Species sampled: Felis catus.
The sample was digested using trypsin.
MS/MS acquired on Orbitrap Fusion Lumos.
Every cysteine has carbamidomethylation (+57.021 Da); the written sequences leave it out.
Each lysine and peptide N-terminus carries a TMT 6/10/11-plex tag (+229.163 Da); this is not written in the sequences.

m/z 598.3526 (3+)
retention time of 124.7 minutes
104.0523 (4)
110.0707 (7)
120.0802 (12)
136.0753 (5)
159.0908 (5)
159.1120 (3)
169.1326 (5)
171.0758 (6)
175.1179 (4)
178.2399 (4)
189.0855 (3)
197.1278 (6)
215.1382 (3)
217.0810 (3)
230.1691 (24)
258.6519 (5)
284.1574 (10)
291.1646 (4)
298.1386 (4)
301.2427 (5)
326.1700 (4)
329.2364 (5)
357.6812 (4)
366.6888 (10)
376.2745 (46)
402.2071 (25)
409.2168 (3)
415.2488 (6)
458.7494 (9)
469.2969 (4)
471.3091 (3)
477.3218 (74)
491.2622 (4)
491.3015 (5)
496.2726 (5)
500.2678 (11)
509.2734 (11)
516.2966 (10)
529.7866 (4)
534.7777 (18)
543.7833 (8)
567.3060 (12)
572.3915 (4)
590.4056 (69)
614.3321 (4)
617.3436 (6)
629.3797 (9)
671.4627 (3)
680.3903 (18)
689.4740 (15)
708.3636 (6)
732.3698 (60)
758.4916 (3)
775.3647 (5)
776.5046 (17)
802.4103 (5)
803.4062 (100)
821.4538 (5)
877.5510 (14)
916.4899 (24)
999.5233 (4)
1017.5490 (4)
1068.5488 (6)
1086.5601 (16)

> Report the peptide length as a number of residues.
The peptide is 13 residues long.

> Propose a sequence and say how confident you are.
NATTDALTSVLTK
Confidence in the match: confident
Other contenders: none in contention

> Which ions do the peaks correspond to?
mz,ion
376.2745,y1
477.3218,y2
590.4056,y3
689.4740,y4
776.5046,y5
877.5510,y6
415.2488,b2
516.2966,b3
617.3436,b4
732.3698,b5
803.4062,b6
916.4899,b7
572.3915,y3-H2O
671.4627,y4-H2O
758.4916,y5-H2O
999.5233,b8-H2O
1086.5601,b9-H2O
171.0758,internal TS-H2O
189.0855,internal TS
197.1278,internal LT-H2O
215.1382,internal LT
217.0810,internal TD
230.1691,intact tag

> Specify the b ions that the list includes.
b2, b3, b4, b5, b6 and b7.

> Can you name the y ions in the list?
y1, y2, y3, y4, y5 and y6.